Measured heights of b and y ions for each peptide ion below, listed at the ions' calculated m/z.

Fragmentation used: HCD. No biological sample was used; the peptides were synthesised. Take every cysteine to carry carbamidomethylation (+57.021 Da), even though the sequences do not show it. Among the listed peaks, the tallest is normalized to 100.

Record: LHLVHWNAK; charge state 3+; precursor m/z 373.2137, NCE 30
147.113	76	y1
218.150	30	y2
251.150	100	b2
328.169	49	y5^2
332.193	32	y3
364.234	34	b3
377.703	13	y6^2
434.245	18	y7^2
450.746	11	b7^2
486.264	11	b8^2
502.775	47	y8^2
518.272	53	y4
655.331	43	y5
754.399	23	y6

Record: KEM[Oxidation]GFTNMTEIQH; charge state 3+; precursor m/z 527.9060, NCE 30
156.077	100	y1
284.135	11	y2
314.158	7	y5^2
355.663	3	b6^2
379.679	4	y6^2
397.219	23	y3
405.180	3	b3
462.202	4	b4
478.204	4	b8^2
526.262	35	y4
528.728	3	b9^2
609.270	20	b5
627.310	51	y5
710.318	9	b6
758.350	13	y6
824.361	37	b7
872.393	3	y7
955.401	5	b8

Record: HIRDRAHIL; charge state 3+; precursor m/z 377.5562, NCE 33
132.102	14	y1
245.186	5	y2
251.150	7	b2
339.693	19	b5^2
375.212	15	b6^2
407.251	3	b3
440.759	4	y7^2
443.741	100	b7^2
497.301	8	y8^2
500.283	4	b8^2
522.278	9	b4
749.417	9	b6

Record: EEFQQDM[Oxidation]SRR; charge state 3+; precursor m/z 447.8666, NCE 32
175.119	23	y1
209.630	4	y3^2
259.092	12	b2
283.147	37	y4^2
331.220	2	y2
340.661	38	y5^2
404.690	100	y6^2
418.252	2	y3
468.719	87	y7^2
542.254	90	y8^2
565.287	4	y4
606.775	9	y9^2
680.314	1	y5

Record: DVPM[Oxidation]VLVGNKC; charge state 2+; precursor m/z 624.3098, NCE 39
179.048	93	y1
215.103	16	b2
307.143	85	y2
312.155	5	b3
421.186	26	y3
459.191	8	b4
468.736	2	y8^2
478.208	100	y4
517.262	29	y9^2
558.259	3	b5
577.276	78	y5
671.343	4	b6
690.360	59	y6
789.429	46	y7
936.464	14	y8
1033.517	8	y9

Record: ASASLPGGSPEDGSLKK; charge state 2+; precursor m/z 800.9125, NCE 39
147.113	13	y1
159.076	55	b2
230.114	7	b3
275.208	13	y2
317.146	28	b4
388.292	9	y3
437.237	5	y8^2
475.324	7	y4
532.345	50	y5
586.301	18	y12^2
642.843	3	y13^2
647.372	16	y6
728.357	6	b9
776.415	4	y7
873.468	49	y8
960.500	6	y9
1017.521	14	y10
1074.543	26	y11
1171.595	100	y12

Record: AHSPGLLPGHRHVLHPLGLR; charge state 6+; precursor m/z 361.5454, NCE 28
175.119	16	y1
209.103	42	b2
278.184	46	y5^2
296.135	44	b3
345.224	31	y3
346.714	8	y6^2
445.602	4	y11^3
450.210	17	b5
458.309	19	y4
464.609	29	y12^3
496.960	100	y13^3
534.655	9	y14^3
555.361	66	y5
563.294	11	b6
692.420	8	y6
696.410	6	y12^2
1041.632	3	y9

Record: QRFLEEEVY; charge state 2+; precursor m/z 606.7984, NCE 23
182.081	61	y1
281.150	27	y2
285.167	3	b2
337.685	1	b5^2
402.206	7	b6^2
410.192	3	y3
432.235	1	b3
466.727	100	b7^2
516.261	52	b8^2
539.235	2	y4
545.319	7	b4
668.277	1	y5
674.362	10	b5
781.361	1	y6
803.405	12	b6
928.430	1	y7
932.447	98	b7
1031.516	49	b8

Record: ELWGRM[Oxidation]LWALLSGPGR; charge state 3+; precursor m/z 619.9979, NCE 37
175.119	12	y1
232.140	2	y2
243.134	5	b2
329.193	11	y3
386.215	36	y4
395.189	1	b6^2
429.213	2	b3
473.247	100	y5
544.771	4	b8^2
580.289	12	b9^2
586.331	62	y6
642.336	2	b5
699.415	34	y7
715.390	3	y13^2
770.452	28	y8
789.371	5	b6
808.430	6	y14^2
902.455	13	b7
956.531	6	y9
1088.535	3	b8
1159.572	13	b9
1272.656	3	b10

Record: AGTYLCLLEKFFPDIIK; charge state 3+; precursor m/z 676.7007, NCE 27
129.066	12	b2
147.113	34	y1
187.144	6	y3^2
230.114	15	b3
260.197	21	y2
373.281	14	y3
504.300	12	y8^2
585.361	33	y5
625.363	13	y10^2
732.429	15	y6
761.921	46	y12^2
818.463	100	y13^2
879.497	21	y7
899.994	55	y14^2
950.518	8	y15^2
979.029	17	y16^2
1007.592	23	y8
1249.719	7	y10

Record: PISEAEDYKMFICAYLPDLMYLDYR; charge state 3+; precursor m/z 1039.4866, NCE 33
175.119	10	y1
211.144	22	b2
298.176	10	b3
338.182	67	y2
427.219	7	b4
453.209	3	y3
498.256	7	b5
566.293	4	y4
593.284	6	y9^2
627.298	8	b6
729.357	10	y5
742.325	14	b7
828.376	3	b14^2
860.397	11	y6
905.389	9	b8
973.481	29	y7
1033.484	7	b9
1088.508	11	y8
1185.561	100	y9
1298.645	16	y10
1311.593	5	b11
1424.677	3	b12
1461.708	12	y11
1532.745	5	y12
1692.776	6	y13

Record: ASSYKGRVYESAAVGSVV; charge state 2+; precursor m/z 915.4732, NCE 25
159.076	2	b2
217.155	9	y2
246.108	1	b3
304.187	2	y3
361.208	5	y4
409.172	3	b4
460.277	16	y5
531.314	7	y6
537.267	2	b5
571.285	2	b10^2
614.801	1	b11^2
650.320	19	b12^2
685.839	81	b13^2
689.383	3	y8
711.391	2	y14^2
735.373	100	b14^2
750.389	4	b7
763.884	38	b15^2
807.400	87	b16^2
818.425	2	y9
836.439	4	y16^2
849.458	7	b8
856.934	68	b17^2
981.489	1	y10
1012.521	9	b9
1141.564	12	b10
1228.596	4	b11
1293.680	7	y13
1299.633	13	b12
1370.670	21	b13
1421.775	2	y14
1469.738	11	b14
1526.760	4	b15
1613.792	2	b16